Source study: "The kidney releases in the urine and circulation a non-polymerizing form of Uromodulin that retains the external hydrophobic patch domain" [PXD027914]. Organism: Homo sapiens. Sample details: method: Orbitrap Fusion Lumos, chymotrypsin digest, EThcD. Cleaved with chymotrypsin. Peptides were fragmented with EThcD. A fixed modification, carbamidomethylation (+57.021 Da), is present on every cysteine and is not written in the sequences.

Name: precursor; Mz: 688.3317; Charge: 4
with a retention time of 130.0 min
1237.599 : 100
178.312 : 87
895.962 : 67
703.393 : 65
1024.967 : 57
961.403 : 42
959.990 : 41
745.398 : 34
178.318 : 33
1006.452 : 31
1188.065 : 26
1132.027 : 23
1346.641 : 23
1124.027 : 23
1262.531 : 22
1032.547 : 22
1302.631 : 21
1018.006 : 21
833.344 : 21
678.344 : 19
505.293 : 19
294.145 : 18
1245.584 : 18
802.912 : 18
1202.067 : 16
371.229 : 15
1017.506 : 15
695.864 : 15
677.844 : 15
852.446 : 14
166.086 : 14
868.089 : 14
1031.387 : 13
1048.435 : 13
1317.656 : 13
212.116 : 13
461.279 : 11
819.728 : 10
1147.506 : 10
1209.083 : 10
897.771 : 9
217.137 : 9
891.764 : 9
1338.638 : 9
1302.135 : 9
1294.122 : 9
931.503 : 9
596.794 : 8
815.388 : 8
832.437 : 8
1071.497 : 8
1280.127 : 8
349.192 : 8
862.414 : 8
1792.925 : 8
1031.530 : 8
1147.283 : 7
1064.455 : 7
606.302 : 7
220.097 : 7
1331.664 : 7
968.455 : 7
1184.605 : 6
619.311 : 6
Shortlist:
1) MISRTPEVTCVVVDVSQDDPEVQF (0.99)
PTMs: only the fixed ones | Theoretical neutral mass: 2749.2939 Da | Matched intensity: 59% | Bond coverage: 20 of 23 | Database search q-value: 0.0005 | Residues whose order the peaks leave open: T5-P6, P20-E21
Peak identities: 166.086 -> y1, 217.137 -> a2, 294.145 -> y2, 349.192 -> c3, 505.293 -> c4, 596.794 -> c10++, 619.311 -> y5, 678.344 -> b12-H2O++, 695.864 -> c12++, 703.393 -> c6, 745.398 -> c13++, 802.912 -> c14++, 832.437 -> c7, 833.344 -> z7, 852.446 -> c15++, 895.962 -> c16++, 931.503 -> c8, 959.990 -> c17++, 961.403 -> z8, 1017.506 -> c18++, 1018.006 -> c18++ iso1, 1032.547 -> c9, 1048.435 -> z9, 1064.455 -> y9, 1147.506 -> z10, 1188.065 -> c21++, 1202.067 -> z21++, 1237.599 -> c22++, 1245.584 -> z22++, 1262.531 -> z11, 1302.135 -> z23++, 1302.631 -> z23++ iso1